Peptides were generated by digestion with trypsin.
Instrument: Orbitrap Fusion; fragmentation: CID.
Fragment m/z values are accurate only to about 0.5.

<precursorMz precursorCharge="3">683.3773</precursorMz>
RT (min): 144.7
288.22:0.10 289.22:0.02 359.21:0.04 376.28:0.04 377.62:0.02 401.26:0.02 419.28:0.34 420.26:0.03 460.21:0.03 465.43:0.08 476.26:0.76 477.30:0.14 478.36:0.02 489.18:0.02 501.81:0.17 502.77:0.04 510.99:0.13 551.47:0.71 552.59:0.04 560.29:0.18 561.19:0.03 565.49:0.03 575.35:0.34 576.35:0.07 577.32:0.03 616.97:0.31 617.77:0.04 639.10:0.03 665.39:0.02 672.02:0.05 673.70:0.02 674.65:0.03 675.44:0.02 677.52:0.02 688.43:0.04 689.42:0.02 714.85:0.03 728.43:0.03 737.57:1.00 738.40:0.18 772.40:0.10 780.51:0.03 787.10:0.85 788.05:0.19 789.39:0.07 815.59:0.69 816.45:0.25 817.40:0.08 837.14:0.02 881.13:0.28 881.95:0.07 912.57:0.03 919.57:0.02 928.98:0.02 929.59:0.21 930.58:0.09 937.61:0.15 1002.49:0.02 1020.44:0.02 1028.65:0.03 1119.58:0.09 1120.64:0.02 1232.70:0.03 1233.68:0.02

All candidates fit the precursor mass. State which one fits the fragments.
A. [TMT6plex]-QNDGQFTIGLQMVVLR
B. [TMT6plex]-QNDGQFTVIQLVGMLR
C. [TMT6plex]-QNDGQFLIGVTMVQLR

B = [TMT6plex]-QNDGQFTVIQLVGMLR.

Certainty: very high, 99%
Peak annotations: 737.57 [b11^2], 787.10 [b12^2], 476.26 [y4], 551.47 [b8-H2O^2], 815.59 [b13^2], 419.28 [y3], 575.35 [y5], 616.97 [b9^2], 881.13 [b14^2], 816.45 [y7], 929.59 [y8], 560.29 [b8^2], 937.61 [b15^2], 477.30 [y4 iso1], 510.99 [b7^2], 288.22 [y2], 772.40 [b5], 1119.58 [b8], 930.58 [y8 iso1], 817.40 [y7 iso1], 465.43 [y8^2], 576.35 [y5 iso1], 672.02 [b10-H2O^2], 688.43 [y6], 420.26 [y3 iso1], 1028.65 [y9], 1232.70 [b9], 912.57 [y8-NH3], 728.43 [b11-H2O^2], 639.10 [y11^2], 565.49 [y10^2], 689.42 [y6 iso1], 1120.64 [b8 iso1], 1002.49 [b7-H2O], 1233.68 [b9 iso1], 919.57 [b6], 1020.44 [b7], 401.26 [y3-H2O]